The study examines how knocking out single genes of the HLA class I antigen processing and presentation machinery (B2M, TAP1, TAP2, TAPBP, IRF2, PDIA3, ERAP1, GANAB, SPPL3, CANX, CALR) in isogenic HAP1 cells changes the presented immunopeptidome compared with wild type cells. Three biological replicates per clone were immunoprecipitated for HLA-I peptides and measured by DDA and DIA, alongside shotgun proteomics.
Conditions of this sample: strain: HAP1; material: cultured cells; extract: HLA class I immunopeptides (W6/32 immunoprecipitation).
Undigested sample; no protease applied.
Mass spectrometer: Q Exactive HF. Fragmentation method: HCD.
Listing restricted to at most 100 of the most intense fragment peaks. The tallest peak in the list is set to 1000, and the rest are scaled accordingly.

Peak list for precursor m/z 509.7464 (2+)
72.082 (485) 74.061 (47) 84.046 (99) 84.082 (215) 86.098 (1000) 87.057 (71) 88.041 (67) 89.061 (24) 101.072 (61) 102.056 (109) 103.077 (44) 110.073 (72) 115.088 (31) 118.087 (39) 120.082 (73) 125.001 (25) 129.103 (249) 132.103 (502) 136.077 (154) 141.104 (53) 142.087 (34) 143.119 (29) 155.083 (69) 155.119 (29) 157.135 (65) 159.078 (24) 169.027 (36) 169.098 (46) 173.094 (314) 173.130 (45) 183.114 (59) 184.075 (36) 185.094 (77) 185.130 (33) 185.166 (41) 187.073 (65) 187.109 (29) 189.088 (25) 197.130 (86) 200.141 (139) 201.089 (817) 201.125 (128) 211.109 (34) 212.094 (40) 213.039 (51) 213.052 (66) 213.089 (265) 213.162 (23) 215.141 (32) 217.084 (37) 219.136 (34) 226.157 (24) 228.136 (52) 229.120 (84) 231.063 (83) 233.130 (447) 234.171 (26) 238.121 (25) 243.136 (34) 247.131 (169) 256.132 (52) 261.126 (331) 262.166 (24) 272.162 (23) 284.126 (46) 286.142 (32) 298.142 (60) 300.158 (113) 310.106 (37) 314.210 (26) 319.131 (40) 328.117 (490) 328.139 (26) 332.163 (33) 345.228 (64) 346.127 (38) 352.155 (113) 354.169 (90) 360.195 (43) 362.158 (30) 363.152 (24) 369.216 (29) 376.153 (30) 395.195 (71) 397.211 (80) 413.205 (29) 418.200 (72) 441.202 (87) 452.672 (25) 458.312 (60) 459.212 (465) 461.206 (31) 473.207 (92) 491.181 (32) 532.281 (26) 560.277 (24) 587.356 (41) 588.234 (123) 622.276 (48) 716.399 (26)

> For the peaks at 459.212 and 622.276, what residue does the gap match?
gap=163.064; residue=tyrosine (Y); residue mass=163.063

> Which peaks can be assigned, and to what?
72.082: immonium V, 84.046: immonium E-H2O, 86.098: immonium L/I, 88.041: immonium D, 102.056: immonium E, 132.103: y1, 136.077: immonium Y, 173.094: a2, 185.094: PD-CO internal, 197.130: VP internal, 201.089: b2, 213.089: PD internal, 229.120: y2-H2O, 231.063: DD internal, 233.130: PY-CO internal, 247.131: y2, 261.126: PY internal, 272.162: a3, 300.158: b3, 328.117: PDD internal, 360.195: VPY internal, 362.158: y3, 369.216: a4, 376.153: YPD internal, 397.211: b4, 441.202: y4-H2O, 459.212: y4, 473.207: PYPD internal, 491.181: YPDD internal, 532.281: a5, 560.277: b5, 588.234: PYPDD internal, 622.276: y5

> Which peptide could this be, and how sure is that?
AEVPYPDDL, high

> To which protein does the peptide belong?
Superkiller complex protein 2 (SKIC2, Q15477), residues 893 to 901.

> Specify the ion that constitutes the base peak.
Peak at m/z 86.098, assigned immonium L/I: the immonium ion of leucine or isoleucine.